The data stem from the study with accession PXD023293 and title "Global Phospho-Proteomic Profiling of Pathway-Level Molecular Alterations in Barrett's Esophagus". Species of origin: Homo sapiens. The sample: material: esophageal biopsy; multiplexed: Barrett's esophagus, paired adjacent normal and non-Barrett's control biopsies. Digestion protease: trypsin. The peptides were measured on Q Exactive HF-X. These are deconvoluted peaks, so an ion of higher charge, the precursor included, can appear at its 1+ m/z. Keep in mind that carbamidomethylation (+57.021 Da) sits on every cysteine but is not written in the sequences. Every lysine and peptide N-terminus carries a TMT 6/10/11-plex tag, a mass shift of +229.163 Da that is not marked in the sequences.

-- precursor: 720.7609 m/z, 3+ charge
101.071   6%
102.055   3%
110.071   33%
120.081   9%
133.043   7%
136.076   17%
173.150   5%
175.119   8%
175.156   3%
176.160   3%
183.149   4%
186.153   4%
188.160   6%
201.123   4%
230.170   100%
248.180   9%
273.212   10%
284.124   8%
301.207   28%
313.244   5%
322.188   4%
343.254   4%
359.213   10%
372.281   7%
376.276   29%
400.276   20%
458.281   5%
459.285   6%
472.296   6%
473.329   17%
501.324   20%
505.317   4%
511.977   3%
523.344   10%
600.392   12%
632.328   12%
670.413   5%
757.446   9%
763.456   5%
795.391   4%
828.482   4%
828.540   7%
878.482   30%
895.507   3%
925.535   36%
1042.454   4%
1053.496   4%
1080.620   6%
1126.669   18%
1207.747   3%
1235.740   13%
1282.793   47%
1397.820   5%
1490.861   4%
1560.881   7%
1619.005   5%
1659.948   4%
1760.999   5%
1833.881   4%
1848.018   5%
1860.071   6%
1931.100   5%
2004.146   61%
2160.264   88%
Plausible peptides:
* AVTVYDKPASFFK (prob. 0.99)
Mods: only the fixed ones
Chemical formula: C95[13C]12H165N18[15N]3O25
Calculated monoisotopic mass: 2159.2599 Da
Matched intensity: 66%
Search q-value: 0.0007
Residues whose order the peaks leave open: none
Assignments: 120.081 imm F, 136.076 imm Y, 201.123 VT internal, 230.170 tag ion, 273.212 a1, 301.207 b1, 372.281 a2, 376.276 y1, 400.276 b2, 473.329 a3, 501.324 b3, 523.344 y2, 600.392 b4, 670.413 y3, 757.446 y4, 763.456 b5, 828.482 y5, 878.482 b6, 925.535 y6, 1207.747 a7, 1235.740 b7, 1282.793 y7, 1397.820 y8, 1490.861 b10, 1560.881 y9, 1659.948 y10, 1760.999 y11, 1860.071 y12, 2160.264 precursor